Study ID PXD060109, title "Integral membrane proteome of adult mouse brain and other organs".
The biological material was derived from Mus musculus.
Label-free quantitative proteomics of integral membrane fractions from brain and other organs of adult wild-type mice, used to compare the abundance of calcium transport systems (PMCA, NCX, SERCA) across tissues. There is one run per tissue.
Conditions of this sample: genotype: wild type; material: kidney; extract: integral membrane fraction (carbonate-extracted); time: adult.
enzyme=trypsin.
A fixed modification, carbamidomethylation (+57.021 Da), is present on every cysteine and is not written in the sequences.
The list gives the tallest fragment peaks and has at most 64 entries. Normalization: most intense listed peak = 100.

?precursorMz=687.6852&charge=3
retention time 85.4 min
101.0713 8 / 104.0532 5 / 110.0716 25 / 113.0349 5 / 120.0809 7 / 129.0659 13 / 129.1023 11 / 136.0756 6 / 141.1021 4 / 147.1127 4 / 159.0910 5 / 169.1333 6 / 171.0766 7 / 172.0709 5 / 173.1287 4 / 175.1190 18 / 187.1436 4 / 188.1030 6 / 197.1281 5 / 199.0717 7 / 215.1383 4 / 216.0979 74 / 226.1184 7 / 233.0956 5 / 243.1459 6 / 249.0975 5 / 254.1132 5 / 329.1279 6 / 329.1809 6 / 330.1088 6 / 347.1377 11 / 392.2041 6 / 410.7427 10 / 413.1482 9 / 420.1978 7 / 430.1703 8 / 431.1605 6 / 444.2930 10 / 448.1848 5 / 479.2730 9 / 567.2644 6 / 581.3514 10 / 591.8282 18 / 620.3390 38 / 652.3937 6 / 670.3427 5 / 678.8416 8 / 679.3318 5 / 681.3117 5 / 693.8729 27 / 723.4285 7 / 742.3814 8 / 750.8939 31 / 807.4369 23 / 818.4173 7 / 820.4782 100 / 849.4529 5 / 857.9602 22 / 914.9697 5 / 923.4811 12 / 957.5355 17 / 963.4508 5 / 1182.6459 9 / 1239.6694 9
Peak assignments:
y8 820.4782
b2 216.0979
y12++ 620.3390
y14++ 750.8939
y13++ 693.8729
imm. H 110.0716
y15++ 807.4369
y16++ 857.9602
y1 175.1190
y11++ 591.8282
y9 957.5355
y17++ 923.4811
b3 347.1377
y8++ 410.7427
y5 581.3514
y4 444.2930
y12 1239.6694
y11 1182.6459
y9++ 479.2730
imm. Q 101.0713
y14-NH3++ 742.3814
internal GPQH 420.1978
internal PQ 226.1184
b2-NH3 199.0717
imm. F 120.0809
y7 723.4285
b3-H2O 329.1279
internal TLN 329.1809
b3-NH3 330.1088
y6 652.3937
a2 188.1030
b4-NH3 431.1605
internal MT 233.0956
imm. M 104.0532
y16-NH3++ 849.4529
b4 448.1848
y17-NH3++ 914.9697
internal TL-H2O 197.1281
internal TL-CO 187.1436
internal TL 215.1383
Peptide call: TNMTLNFGPQHPAAHGVLR
Match confidence: 99%
Lower-ranked matches: n/a
Mods: none
Molecular formula: C90H141N29O25S
Calculated monoisotopic mass: 2060.0374 Da
Error: -1.8 ppm
Backbone bonds with an ion: 14 of 18
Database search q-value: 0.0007
From protein: NADH dehydrogenase [ubiquinone] iron-sulfur protein 2, mitochondrial (Ndufs2, Q91WD5)
Species: Mus musculus
Neutral mass: 2060.034 Da
Termini: one end was not made by the enzyme